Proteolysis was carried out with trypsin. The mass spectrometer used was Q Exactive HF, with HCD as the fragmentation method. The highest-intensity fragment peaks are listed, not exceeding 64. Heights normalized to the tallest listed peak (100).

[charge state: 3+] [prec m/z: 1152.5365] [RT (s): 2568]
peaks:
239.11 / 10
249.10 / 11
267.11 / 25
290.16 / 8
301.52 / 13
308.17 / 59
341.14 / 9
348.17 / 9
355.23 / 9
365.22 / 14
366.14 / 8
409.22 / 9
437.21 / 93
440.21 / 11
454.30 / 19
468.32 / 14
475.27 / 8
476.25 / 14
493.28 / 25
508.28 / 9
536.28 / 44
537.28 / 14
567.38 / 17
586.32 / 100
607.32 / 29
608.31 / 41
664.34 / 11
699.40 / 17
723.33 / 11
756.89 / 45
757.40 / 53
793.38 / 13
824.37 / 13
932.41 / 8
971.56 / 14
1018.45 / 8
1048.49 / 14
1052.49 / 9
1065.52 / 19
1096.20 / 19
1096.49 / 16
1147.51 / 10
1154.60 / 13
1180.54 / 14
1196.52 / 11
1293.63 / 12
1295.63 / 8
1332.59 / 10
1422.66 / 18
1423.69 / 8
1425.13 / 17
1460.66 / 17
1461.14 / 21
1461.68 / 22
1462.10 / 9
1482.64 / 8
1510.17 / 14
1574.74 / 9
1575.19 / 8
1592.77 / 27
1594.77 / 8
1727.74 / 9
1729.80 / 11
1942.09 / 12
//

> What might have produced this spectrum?
VAHEVAGEC(+57.02)VKEC(+57.02)EQHGIELDQLTDDQFAK
Certainty: secure, 99%
Lower-ranked matches: -

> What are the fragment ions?
int(HE-CO) 239.11
int(HE-H2O) 249.10
int(HE) 267.11
b3-H2O 290.16
b3 308.17
y3 365.22
a4 409.22
b4 437.21
y4-H2O 475.27
y4-NH3 476.25
y4 493.28
b5 536.28
b6 607.32
y5 608.31
b7 664.34
y6 723.33
b8 793.38
y7 824.37
b16++ 932.41
y9-NH3 1048.49
b10 1052.49
y9 1065.52
y10 1180.54
y11 1293.63
y12 1422.66
y24++ 1425.13
y25++ 1460.66
y26++ 1510.17
y27++ 1574.74
y14 1592.77

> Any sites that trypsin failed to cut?
1 missed: after K11.

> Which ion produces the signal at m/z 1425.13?
At m/z 1425.13: y24++, corresponding to the last 24 residues (GECVKECEQHGIELDQLTDDQFAK), charge 2+.